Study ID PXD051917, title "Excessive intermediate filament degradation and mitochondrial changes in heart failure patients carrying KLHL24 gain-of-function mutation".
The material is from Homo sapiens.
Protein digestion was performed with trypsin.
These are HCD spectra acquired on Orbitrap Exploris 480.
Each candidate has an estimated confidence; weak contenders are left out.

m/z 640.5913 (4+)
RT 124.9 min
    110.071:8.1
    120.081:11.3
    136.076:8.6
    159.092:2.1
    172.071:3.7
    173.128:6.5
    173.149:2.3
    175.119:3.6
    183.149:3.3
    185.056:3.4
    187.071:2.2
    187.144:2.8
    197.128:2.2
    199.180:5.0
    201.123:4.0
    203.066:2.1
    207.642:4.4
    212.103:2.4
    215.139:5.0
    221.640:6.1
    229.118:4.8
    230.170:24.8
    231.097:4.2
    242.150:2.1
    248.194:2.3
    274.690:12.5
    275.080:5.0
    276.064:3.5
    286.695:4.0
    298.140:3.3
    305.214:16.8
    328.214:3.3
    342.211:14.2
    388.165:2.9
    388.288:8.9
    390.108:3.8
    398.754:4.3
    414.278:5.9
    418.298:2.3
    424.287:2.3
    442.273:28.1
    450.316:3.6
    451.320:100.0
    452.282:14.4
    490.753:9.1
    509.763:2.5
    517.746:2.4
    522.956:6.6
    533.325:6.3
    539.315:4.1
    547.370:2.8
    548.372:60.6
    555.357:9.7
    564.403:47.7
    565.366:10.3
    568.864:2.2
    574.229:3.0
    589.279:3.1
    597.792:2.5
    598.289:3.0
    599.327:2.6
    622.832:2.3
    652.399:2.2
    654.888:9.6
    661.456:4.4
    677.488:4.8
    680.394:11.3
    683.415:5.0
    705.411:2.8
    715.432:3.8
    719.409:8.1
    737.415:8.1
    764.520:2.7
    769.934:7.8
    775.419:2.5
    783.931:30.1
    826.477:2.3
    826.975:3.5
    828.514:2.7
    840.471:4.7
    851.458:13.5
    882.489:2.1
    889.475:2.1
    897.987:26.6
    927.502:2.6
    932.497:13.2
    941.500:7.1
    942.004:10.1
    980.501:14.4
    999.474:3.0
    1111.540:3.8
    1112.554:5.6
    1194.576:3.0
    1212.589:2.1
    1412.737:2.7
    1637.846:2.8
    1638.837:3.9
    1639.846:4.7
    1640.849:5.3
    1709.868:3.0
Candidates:
1. [TMTpro]-FLDGNEMTLADC[Carbamidomethyl]NLLPK[TMTpro] | 0.99
Elemental formula: C100[13C]14H185N23[15N]4O34S2
Matched intensity: 38%
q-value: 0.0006
Observed mass: 2558.336 Da
What each peak is: 120.081 = immonium F, 274.690 = y2++, 305.214 = intact tag, 388.165 = int. C[Carbamidomethyl]NL, 390.108 = int. DC[Carbamidomethyl]N, 424.287 = a1, 451.320 = y1, 452.282 = b1, 548.372 = y2, 565.366 = b2, 652.399 = a3, 661.456 = y3, 680.394 = b3, 719.409 = b4-H2O, 737.415 = b4, 851.458 = b5, 980.501 = b6, 1111.540 = b7, 1194.576 = b8-H2O, 1212.589 = b8